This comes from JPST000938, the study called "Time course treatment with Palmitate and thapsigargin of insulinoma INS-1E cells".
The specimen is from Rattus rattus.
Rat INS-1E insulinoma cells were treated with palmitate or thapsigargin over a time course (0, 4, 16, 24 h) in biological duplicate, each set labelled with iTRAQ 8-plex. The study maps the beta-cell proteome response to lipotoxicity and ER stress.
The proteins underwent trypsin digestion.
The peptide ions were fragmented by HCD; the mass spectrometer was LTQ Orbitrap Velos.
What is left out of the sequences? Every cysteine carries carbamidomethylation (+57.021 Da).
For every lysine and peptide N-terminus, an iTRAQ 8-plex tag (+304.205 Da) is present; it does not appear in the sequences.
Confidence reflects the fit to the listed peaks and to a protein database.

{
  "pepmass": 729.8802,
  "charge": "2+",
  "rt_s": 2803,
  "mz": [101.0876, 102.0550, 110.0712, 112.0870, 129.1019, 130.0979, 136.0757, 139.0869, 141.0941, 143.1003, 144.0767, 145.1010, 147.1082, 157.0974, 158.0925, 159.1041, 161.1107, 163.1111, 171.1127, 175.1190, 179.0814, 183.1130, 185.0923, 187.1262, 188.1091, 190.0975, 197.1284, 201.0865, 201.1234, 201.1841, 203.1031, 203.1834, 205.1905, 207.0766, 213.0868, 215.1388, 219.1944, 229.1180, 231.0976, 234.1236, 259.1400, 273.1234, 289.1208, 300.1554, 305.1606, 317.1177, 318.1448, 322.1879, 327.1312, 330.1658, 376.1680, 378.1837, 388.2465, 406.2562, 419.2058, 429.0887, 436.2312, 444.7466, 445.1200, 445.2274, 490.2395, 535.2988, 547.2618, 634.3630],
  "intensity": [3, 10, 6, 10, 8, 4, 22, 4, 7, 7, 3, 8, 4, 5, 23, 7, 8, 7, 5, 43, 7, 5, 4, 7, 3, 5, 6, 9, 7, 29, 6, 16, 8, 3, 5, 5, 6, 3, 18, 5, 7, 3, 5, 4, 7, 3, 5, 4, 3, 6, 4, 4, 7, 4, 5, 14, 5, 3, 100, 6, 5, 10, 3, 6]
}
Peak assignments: 175.1190 is y1; 322.1879 is y2; 436.2312 is y3; 406.2562 is b1; 535.2988 is b2; 634.3630 is b3; 158.0925 is y1-NH3; 305.1606 is y2-NH3; 419.2058 is y3-NH3; 547.2618 is y4-H2O; 102.0550 is imm(E); 112.0870 is imm(R-NH3)
What it could be:
- TEVLM[Oxidation]ENFR: firm, 99%
Formula: C56[13C]7H103N16[15N]O20S
Calculated monoisotopic mass: 1457.7491 Da
Precursor error: -2.2 ppm
Bonds covered: 6 of 8
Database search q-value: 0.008